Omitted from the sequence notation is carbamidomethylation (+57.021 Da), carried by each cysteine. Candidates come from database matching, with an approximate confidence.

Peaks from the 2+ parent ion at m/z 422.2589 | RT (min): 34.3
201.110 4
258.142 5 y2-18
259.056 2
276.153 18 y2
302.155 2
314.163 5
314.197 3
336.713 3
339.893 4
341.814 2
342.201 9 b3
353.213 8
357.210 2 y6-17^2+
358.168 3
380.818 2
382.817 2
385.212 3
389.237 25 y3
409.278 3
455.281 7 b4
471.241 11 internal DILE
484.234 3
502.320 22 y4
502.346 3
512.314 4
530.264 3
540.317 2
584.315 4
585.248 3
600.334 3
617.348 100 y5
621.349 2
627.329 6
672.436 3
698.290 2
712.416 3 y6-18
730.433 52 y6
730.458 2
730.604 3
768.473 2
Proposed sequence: IIDILEK
ID confidence: near certain
Mods: none
Formula: C39H70N8O12
Monoisotopic mass: 842.5113 Da
Intensity explained: 74%
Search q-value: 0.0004
Protein's organism: Caulobacter vibrioides
Measured neutral mass: 842.503 Da

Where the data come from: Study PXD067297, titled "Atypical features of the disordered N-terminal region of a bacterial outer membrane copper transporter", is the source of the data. The sample derives from Caulobacter vibrioides NA1000. Recorded for this sample: strain: NA1000; medium: PYE. Cleaved with trypsin. Instrument = timsTOF Pro.